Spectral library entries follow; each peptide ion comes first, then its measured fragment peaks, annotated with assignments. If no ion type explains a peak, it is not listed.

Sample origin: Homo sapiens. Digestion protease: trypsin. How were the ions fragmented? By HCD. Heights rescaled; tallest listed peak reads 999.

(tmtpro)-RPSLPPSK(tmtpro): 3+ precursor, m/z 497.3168
(732.457 999) [y4]
(635.409 946) [y3]
(730.489 734) [a4]
(366.733 657) [y4++]
(628.372 622) [b3-NH3]
(451.320 587) [y1]
(428.274 495) [b5++]
(538.354 465) [y2]
(741.457 458) [b4-NH3]
(318.207 389) [y3++]
(305.215 384) [whole tag]
(758.484 349) [b4]
(323.205 282) [b3++]
(112.087 217) [imm R-NH3]
(461.318 215) [b1]
Reliability: 0.99

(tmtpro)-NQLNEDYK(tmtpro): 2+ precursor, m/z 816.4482
(614.384 999) [y2]
(1018.512 837) [b6]
(547.317 773) [b2]
(451.321 684) [y1]
(419.258 627) [b1]
(660.400 512) [b3]
(972.495 413) [y5]
(729.411 401) [y3]
(305.215 377) [whole tag]
(774.442 372) [b4]
(903.486 286) [b5]
(858.455 255) [y4]
(1085.579 241) [y6]
(519.321 214) [a2]
(807.937 206) [precursor-NH3++]
(632.405 203) [a3]
(1001.486 138) [b6-NH3]
(391.264 93) [a1]
(1213.640 91) [y7]
(875.490 90) [a5]
(1196.621 75) [y7-NH3]
(746.448 66) [a4]
(840.442 65) [y4-H2O]
(757.421 47) [b4-NH3]
(955.475 42) [y5-NH3]
(242.150 40) [internal QL]
Reliability: 0.99

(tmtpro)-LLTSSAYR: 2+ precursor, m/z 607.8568
(175.119 999) [y1]
(136.075 631) [imm Y]
(418.299 462) [b1]
(321.155 390) [y2-NH3]
(797.413 383) [y7]
(806.495 298) [b5]
(531.383 290) [b2]
(877.531 288) [b6]
(788.484 242) [b5-H2O]
(158.092 229) [y1-NH3]
(859.521 194) [b6-H2O]
(632.430 190) [b3]
(684.328 186) [y6]
(305.216 158) [whole tag]
(390.305 157) [a1]
(583.282 138) [y5]
(598.849 127) [precursor-H2O++]
(701.455 114) [b4-H2O]
(719.465 97) [b4]
(112.087 96) [imm R-NH3]
(496.251 93) [y4]
(338.183 91) [y2]
(392.192 90) [y3-NH3]
(409.219 70) [y3]
(849.534 66) [a6]
Reliability: 0.99